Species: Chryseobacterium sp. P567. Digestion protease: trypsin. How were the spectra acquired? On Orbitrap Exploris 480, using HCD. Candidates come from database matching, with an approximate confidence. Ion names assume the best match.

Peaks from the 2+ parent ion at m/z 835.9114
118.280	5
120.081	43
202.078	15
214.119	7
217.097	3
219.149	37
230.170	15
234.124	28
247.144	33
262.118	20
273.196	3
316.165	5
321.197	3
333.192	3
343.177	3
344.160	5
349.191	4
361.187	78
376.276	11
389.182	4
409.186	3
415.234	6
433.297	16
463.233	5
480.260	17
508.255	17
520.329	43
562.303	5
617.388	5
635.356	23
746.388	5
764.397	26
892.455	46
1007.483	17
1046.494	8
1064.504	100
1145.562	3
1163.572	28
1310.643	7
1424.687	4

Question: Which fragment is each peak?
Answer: y1 +K[+229.1629] at 376.276 | y2 +G at 433.297 | y3 +S at 520.329 | y4 +D at 635.356 | y5 +E at 764.397 | y7 +GA at 892.455 | y8 +D at 1007.483 | y9 +G at 1064.504 | y10 +V at 1163.572 | y11 +F at 1310.643 | y12 +N at 1424.687 | b2 +FV at 247.144 | b3 +N at 361.187 | b4 +F at 508.255 | y5-H2O at 746.388 | y9-H2O at 1046.494 | y10-H2O at 1145.562 | b3-H2O at 343.177 | b3-NH3 at 344.160 | a2 at 219.149 | a3 at 333.192 | a4 at 480.260 | internal-VN at 214.119 | internal-NF-CO at 234.124 | internal-NF at 262.118 | F immonium at 120.081 | whole tag at 230.170

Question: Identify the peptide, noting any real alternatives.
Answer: FVNFVGDGAEDSGK[+229.1629]
Assignment confidence: 0.99

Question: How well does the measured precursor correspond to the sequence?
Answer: m/z calculated: 835.9148. Resulting error: -4.1 ppm.